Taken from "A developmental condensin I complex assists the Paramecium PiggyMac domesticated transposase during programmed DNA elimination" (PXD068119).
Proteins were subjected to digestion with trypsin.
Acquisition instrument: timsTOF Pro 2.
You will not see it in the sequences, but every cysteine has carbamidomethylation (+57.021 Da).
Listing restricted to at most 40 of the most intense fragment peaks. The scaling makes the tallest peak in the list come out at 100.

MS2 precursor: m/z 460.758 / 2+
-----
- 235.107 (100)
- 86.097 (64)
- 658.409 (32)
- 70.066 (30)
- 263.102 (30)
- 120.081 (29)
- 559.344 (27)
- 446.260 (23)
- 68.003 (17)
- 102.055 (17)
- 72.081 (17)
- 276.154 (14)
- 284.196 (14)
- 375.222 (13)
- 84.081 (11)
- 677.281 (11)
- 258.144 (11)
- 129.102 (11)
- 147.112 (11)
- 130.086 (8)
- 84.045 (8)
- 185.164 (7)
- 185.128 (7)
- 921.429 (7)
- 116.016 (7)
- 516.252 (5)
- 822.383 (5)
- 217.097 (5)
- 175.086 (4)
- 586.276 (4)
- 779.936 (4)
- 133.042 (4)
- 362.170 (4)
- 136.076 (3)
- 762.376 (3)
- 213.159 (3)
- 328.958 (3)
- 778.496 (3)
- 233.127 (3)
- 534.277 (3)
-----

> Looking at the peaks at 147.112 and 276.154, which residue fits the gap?
For a gap of 129.042, the match is glutamate (E), with residue mass 129.043.

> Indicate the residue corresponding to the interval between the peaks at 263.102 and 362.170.
The residue matching the gap of 99.068 is valine (V), residue mass 99.068.

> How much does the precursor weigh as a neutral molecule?
919.501 Da, where the mass equals 2 times (m/z − 1.00728).

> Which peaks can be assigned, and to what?
147.112 [y1 +K], 276.154 [y2 +E], 375.222 [y3 +V], 446.260 [y4 +A], 559.344 [y5 +I], 658.409 [y6 +V], 263.102 [b2 +DF], 362.170 [b3 +V], 129.102 [y1-H2O], 130.086 [y1-NH3], 258.144 [y2-H2O], 235.107 [a2], 185.128 [int IA], 185.164 [int VI-CO], 213.159 [int VI], 284.196 [int VIA], 72.081 [immonium V], 84.045 [immonium E-H2O], 84.081 [immonium K-NH3], 86.097 [immonium L/I], 102.055 [immonium E], 120.081 [immonium F]

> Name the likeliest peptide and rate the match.
  DFVIAVEK (confidence 0.99)

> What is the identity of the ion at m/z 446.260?
The signal at m/z 446.260 is annotated y4: the last 4 residues (AVEK), charge 1+.